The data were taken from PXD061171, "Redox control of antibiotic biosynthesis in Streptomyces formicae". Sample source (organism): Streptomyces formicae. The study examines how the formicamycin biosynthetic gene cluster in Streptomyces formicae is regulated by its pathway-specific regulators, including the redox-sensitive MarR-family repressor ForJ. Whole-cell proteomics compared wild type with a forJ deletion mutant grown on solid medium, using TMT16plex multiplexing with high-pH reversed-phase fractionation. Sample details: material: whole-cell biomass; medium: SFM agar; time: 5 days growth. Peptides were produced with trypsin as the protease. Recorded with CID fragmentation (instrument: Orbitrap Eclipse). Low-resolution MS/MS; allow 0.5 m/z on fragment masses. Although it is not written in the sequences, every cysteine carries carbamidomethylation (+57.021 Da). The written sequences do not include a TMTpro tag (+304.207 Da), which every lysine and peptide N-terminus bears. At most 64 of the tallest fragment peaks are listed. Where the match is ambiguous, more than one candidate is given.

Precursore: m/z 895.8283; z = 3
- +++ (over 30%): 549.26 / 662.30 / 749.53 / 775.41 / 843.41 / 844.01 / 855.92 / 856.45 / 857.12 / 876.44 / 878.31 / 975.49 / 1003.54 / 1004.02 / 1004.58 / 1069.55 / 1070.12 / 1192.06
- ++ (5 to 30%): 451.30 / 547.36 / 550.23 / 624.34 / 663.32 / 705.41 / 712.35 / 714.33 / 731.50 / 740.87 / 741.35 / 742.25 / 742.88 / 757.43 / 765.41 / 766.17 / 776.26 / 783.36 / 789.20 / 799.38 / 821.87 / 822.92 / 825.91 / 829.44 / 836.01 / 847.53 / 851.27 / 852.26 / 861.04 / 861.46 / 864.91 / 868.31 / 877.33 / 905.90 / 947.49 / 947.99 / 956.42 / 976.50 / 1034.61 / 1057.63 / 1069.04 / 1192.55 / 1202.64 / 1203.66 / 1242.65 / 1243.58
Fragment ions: 549.26 y4, 662.30 y5, 775.41 y6, 876.44 y7, 975.49 y8, 1202.64 y10, 1070.12 y19^2+, 547.36 b2, 829.44 b5, 1242.65 b9, 742.88 b11^2+, 799.38 b12^2+, 856.45 b13^2+, 1069.55 b17^2+, 1192.06 b19^2+, 757.43 y6-H2O, 1003.54 b16-H2O^2+, 550.23 y4 isotope, 663.32 y5 isotope, 776.26 y6 isotope, 877.33 y7 isotope, 976.50 y8 isotope, 1243.58 b9 isotope
Candidate peptides:
1) QNPGQLNSVQLNIVTLINMER, 90%
Chemical formula: C109[13C]7H198N32[15N]2O36S; Calculated mass: 2684.4604 Da; Explained intensity: 43%; Measured neutral mass: 2684.463 Da; Residues whose order the peaks leave open: Q1-N2, P3-Q5, L6-V9, Q10-L11, N18-M19, E20-R21